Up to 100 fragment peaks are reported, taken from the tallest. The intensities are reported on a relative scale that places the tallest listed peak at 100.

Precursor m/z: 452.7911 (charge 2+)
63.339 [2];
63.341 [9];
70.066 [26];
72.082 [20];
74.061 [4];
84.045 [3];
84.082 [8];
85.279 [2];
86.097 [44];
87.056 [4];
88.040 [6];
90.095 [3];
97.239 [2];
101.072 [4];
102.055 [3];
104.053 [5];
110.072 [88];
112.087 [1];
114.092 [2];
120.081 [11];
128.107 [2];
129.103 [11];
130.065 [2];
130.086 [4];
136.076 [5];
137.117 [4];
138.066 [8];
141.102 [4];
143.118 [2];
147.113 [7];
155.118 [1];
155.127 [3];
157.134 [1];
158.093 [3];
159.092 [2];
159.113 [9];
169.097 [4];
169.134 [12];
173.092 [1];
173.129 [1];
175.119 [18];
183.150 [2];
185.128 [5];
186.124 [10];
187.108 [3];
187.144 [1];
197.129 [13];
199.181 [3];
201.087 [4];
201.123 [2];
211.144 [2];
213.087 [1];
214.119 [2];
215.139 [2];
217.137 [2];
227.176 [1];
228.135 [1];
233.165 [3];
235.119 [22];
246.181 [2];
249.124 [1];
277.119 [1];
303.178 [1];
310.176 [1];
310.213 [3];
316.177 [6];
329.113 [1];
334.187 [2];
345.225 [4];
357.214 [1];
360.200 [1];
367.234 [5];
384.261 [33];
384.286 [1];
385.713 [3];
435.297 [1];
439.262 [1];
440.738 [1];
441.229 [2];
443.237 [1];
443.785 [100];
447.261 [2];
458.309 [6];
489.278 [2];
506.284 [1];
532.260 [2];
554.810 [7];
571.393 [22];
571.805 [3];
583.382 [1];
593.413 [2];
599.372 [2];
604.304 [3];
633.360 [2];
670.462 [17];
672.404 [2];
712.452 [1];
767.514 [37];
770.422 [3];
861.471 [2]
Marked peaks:
y1 +R 175.119
y3 +GL 345.225
y4 +L 458.309
y5 +I 571.393
y6 +V 670.462
y7 +P 767.514
y7^2+ 384.261
b2 +HP 235.119
b3 +V 334.187
y1-NH3 158.093
b3-H2O 316.177
b6-H2O 599.372
b7-H2O 712.452
p-H2O^2+ 443.785
internal PV-CO 169.134
internal PV 197.129
internal IL-CO 199.181
internal IL 227.176
internal PVI 310.213
P immonium 70.066
V immonium 72.082
L/I immonium 86.097
H immonium 110.072
R-NH3 immonium 112.087
Ranked matches: {"HPVILGLR": "confident"}
Chemical formula: C42H73N13O9; Explained intensity: 67%; From protein: LD27564p (Dmel\CG9986, Q9VAU6); Residues: 429-436; Precursor neutral mass: 903.568 Da; Order not fixed by the main ion series: G6-L7

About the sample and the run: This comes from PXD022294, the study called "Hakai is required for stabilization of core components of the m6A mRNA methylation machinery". This one is from Drosophila melanogaster. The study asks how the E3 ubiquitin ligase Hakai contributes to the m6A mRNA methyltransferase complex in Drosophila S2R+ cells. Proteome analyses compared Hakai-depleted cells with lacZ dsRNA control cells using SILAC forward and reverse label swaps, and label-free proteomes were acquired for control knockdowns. Proteolysis was carried out with trypsin. These are HCD spectra acquired on Q Exactive Plus.